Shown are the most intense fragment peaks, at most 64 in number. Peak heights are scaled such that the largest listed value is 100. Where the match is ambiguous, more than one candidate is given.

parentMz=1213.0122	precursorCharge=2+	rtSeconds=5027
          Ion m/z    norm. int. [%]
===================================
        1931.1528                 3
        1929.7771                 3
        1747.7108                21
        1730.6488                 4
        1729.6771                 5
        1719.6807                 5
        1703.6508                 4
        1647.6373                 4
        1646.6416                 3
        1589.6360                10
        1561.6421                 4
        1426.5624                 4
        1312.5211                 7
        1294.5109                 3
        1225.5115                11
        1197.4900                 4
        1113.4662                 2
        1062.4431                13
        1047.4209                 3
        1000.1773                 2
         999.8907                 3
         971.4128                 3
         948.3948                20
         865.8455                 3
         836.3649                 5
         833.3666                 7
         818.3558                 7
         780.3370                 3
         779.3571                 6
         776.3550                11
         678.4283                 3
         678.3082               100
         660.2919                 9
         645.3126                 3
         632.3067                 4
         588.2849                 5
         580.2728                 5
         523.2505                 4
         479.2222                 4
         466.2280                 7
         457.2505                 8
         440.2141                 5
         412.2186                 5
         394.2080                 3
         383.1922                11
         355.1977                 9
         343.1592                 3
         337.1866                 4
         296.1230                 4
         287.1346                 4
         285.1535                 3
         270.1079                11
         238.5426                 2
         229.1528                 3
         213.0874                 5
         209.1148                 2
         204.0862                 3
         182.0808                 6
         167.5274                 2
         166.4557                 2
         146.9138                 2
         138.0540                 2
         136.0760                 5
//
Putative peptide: GSVGRMGMGN(+0.98)NYSGGYGTPDGLGGY
Assignment confidence: probable, 90%
Lower-ranked matches: GSVGRMGMGNN(+0.98)YSGGYGTPDGLGGY, outside chance, 10%
Molecular formula: C101H149N29O37S2; Calculated monoisotopic mass: 2424.0111 Da; Error: -0.5 ppm; Explained intensity: 78%; Bond coverage: 16 of 24; Source protein: Heterogeneous nuclear ribonucleoprotein H3 (HNRNPH3, P31942); Protein positions: 297-321; Organism: Homo sapiens; Observed mass: 2424.010 Da; Order not shown by the fragments: G1-R5, P19-D20, G21-L22
Ions assigned, assuming the first:
- 182.0808: y1
- 296.1230: y3
- 466.2280: y5
- 678.3082: y7
- 779.3571: y8
- 836.3649: y9
- 1113.4662: y12
- 457.2505: b5
- 588.2849: b6
- 645.3126: b7
- 776.3550: b8
- 833.3666: b9
- 948.3948: b10
- 1062.4431: b11
- 1225.5115: b12
- 1312.5211: b13
- 1426.5624: b15
- 1589.6360: b16
- 1646.6416: b17
- 1747.7108: b18
- 660.2919: y7-H2O
- 818.3558: y9-H2O
- 1294.5109: b13-H2O
- 1729.6771: b18-H2O
- 865.8455: b18-NH3++
- 971.4128: b20-H2O++
- 999.8907: b21-H2O++
- 1561.6421: a16
- 213.0874: PD internal
- 270.1079: PDG internal
- 285.1535: GLGG internal
- 343.1592: DGLG internal
- 383.1922: PDGL internal
- 440.2141: PDGLG internal
- 136.0760: Imm-Y
- 1647.6373: b17 isotope

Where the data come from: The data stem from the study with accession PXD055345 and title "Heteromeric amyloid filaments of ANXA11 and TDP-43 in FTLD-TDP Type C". Taxon: Homo sapiens. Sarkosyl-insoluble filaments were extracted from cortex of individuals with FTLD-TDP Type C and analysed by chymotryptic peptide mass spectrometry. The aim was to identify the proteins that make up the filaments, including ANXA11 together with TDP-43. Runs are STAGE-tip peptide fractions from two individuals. Enzyme used for proteolysis: chymotrypsin. The instrument in this experiment was Q Exactive Plus; ions were fragmented by HCD.